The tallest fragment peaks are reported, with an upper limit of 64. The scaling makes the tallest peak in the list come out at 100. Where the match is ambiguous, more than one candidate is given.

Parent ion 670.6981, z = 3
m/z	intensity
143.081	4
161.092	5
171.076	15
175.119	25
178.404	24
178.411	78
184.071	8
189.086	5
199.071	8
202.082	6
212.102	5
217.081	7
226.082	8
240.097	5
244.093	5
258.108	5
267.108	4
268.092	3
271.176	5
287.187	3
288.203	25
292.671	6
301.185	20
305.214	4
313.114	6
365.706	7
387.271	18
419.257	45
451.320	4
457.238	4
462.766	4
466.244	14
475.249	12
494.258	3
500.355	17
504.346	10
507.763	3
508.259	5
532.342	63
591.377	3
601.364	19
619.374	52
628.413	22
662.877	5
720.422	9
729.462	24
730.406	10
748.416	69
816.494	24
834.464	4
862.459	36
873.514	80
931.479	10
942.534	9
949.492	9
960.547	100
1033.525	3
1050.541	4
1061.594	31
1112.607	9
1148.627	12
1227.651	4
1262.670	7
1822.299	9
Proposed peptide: [TMTpro]-NLSENSTSGSTQLVLR
Conf.: near certain, 99%
Elemental formula: C77[13C]7H145N23[15N]2O31 | Matched intensity: 76% | From protein: F-box-like/WD repeat-containing protein TBL1XR1 (TBL1XR1, Q9BZK7) | Residues: 197-212 | Protein's organism: Homo sapiens | Order taken from the database: none
Marked peaks:
143.081	4	?
161.092	5	internal ST-CO
171.076	15	internal ST-H2O
175.119	25	y1
178.404	24	?
178.411	78	?
184.071	8	internal NS-H2O
189.086	5	internal ST
199.071	8	internal SE-H2O
202.082	6	internal NS
212.102	5	?
217.081	7	internal SE
226.082	8	internal EN-H2O
240.097	5	?
244.093	5	internal EN
258.108	5	?
267.108	4	?
268.092	3	?
271.176	5	y2-NH3
287.187	3	?
288.203	25	y2
292.671	6	?
301.185	20	?
305.214	4	intact tag
313.114	6	?
365.706	7	?
387.271	18	y3
419.257	45	b1
451.320	4	?
457.238	4	?
462.766	4	?
466.244	14	?
475.249	12	?
494.258	3	?
500.355	17	y4
504.346	10	a2
507.763	3	?
508.259	5	?
532.342	63	b2
591.377	3	a3
601.364	19	b3-H2O
619.374	52	b3
628.413	22	y5
662.877	5	?
720.422	9	a4
729.462	24	y6
730.406	10	b4-H2O
748.416	69	b4
816.494	24	y7
834.464	4	a5
862.459	36	b5
873.514	80	y8
931.479	10	b6-H2O
942.534	9	y9-H2O
949.492	9	b6
960.547	100	y9
1033.525	3	?
1050.541	4	b7
1061.594	31	y10
1112.607	9	?
1148.627	12	y11
1227.651	4	?
1262.670	7	y12
1822.299	9	?

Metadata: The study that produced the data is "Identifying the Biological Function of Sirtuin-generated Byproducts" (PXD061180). Species sampled: Homo sapiens. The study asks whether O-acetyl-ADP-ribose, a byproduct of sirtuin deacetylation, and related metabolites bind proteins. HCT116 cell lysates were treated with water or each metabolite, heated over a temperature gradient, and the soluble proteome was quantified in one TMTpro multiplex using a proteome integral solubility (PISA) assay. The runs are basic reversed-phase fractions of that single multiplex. Recorded for this sample: strain: HCT116; material: cell lysate; extract: soluble fraction after 48-58 °C heat gradient; multiplexed treatments: water control, O-acetyl-ADP-ribose, ADP-ribose, nicotinamide, NAD, AMP (1 mM each). Protease used: trypsin. Measured on Orbitrap Fusion Lumos (HCD).